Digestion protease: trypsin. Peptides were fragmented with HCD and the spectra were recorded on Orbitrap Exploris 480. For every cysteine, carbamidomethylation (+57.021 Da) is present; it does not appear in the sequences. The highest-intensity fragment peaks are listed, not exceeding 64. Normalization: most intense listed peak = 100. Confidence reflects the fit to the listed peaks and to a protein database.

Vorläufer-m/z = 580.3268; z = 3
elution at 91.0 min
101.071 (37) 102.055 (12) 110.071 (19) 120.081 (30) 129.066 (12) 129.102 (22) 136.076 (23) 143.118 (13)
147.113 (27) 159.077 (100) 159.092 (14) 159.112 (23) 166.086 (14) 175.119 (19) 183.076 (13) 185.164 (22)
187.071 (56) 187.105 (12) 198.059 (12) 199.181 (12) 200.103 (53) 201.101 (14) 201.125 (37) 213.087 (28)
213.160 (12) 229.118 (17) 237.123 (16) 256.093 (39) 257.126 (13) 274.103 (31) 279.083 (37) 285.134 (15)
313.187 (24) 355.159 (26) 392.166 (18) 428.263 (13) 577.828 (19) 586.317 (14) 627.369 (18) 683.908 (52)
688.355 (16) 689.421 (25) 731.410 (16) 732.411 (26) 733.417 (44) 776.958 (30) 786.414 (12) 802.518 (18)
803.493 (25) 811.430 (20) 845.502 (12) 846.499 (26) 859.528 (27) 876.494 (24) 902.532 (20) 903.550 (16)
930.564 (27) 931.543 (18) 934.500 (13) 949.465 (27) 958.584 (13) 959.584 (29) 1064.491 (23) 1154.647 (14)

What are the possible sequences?
DASVIVSHAGIGTVLTAK [confident]

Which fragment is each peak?
* 110.071 = imm H
* 129.102 = y(1)-H2O
* 147.113 = y(1)
* 159.077 = a(2)
* 187.071 = b(2)
* 201.125 = y(2)-NH3
* 256.093 = b(3)-H2O
* 274.103 = b(3)
* 355.159 = b(4)-H2O
* 577.828 = y(12)²⁺
* 627.369 = y(13)²⁺
* 683.908 = y(14)²⁺
* 689.421 = y(7)
* 776.958 = y(16)²⁺
* 859.528 = y(9)
* 930.564 = y(10)
* 1154.647 = y(12)

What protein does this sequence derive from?
Glycosyltransferase (pssE, Q1MD34, Rhizobium johnstonii), residues 61 to 78 (other genes whose proteins hold it: 9).

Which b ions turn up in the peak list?
b2 and b3.

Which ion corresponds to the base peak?
The signal at m/z 159.077 is annotated a(2): the first 2 residues (DA), charge 1+, minus CO.

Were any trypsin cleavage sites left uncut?
Missed sites: 0.